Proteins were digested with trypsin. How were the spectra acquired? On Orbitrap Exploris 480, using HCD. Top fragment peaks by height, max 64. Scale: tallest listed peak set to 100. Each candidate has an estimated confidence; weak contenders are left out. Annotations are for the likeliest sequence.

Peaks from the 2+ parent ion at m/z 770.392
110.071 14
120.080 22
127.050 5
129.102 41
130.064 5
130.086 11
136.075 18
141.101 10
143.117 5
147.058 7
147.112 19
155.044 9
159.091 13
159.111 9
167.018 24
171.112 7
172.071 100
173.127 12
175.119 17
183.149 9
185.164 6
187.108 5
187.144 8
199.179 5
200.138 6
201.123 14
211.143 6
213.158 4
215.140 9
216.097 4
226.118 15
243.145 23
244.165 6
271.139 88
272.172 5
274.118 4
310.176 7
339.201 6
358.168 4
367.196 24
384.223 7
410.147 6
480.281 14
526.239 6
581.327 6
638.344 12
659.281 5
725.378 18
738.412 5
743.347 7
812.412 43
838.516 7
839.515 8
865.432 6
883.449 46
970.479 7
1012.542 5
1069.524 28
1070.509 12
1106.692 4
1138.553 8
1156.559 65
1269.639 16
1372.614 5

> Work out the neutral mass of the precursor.
Using (m/z − 1.00728) × 2, the mass is 1538.769 Da.

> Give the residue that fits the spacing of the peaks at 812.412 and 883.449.
The residue matching the gap of 71.037 is alanine (A), residue mass 71.037.

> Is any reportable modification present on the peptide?
No, none.

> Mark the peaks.
y1 +K: 147.112
y2 +Y: 310.176
y3 +G: 367.196
y4 +I: 480.281
y5 +T: 581.327
y6 +G: 638.344
y7 +S: 725.378
y8 +S: 812.412
y9 +A: 883.449
y10 +W: 1069.524
y11 +S: 1156.559
y12 +I: 1269.639
b2 +GN: 172.071
b3 +V: 271.139
b4 +I: 384.223
y1-H2O: 129.102
y1-NH3: 130.086
y9-H2O: 865.432
y11-H2O: 1138.553
b2-NH3: 155.044
a3: 243.145
int(IG-CO): 143.117
int(IG): 171.112
int(IS-CO): 173.127
int(VI-CO): 185.164
int(TI-CO): 187.144
int(IS): 201.123
int(VI): 213.158
int(TI): 215.140
int(SW): 274.118
imm Y: 136.075
imm W: 159.091

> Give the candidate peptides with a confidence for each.
GNVISWASSGTIGYK (99%)

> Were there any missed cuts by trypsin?
No.

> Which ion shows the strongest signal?
That peak, m/z 172.071, is b2: the first 2 residues (GN), charge 1+.

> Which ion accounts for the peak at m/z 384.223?
At m/z 384.223: b4, corresponding to the first 4 residues (GNVI), charge 1+.

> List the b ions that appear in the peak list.
b2, b3 and b4.